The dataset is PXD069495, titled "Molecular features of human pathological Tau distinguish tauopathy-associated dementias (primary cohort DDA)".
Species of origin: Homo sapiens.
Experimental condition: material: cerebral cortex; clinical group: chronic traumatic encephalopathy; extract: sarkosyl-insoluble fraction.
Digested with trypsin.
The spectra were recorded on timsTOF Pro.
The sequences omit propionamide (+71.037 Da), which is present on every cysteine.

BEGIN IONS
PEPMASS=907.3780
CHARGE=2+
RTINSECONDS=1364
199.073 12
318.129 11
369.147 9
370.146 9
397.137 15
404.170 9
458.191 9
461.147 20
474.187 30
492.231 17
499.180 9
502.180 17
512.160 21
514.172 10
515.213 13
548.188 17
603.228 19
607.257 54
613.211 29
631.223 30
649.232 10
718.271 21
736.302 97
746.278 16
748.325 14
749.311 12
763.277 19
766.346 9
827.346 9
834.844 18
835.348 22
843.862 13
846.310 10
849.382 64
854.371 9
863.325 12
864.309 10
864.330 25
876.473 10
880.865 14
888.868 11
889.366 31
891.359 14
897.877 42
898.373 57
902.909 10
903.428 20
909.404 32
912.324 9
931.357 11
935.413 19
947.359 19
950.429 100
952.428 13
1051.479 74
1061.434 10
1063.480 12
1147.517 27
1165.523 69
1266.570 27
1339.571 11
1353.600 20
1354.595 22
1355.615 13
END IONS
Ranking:
  ESS[Formyl]ESTNTTIEDEDTK (about even, 50%)
  [Formyl]-ESSESTNTTIEDEDTK (less likely, 25%)
  ES[Formyl]SESTNTTIEDEDTK (less likely, 5%)
  other (less likely, 20%)
From protein: Calcium/calmodulin-dependent protein kinase type II subunit alpha (CAMK2A, Q9UQM7) | Location: 329-344 | Protein's organism: Homo sapiens
What each peak is (top candidate): 199.073 b2-H2O; 318.129 internal EST; 461.147 b4; 492.231 y4; 548.188 b5; 607.257 y5; 631.223 b6-H2O; 649.232 b6; 736.302 y6; 763.277 b7; 846.310 b8-H2O; 849.382 y7; 864.330 b8; 898.373 prec-H2O++; 947.359 b9-H2O; 950.429 y8; 1051.479 y9; 1061.434 b10-NH3; 1147.517 y10-H2O; 1165.523 y10; 1266.570 y11; 1353.600 y12; 1354.595 y12 13C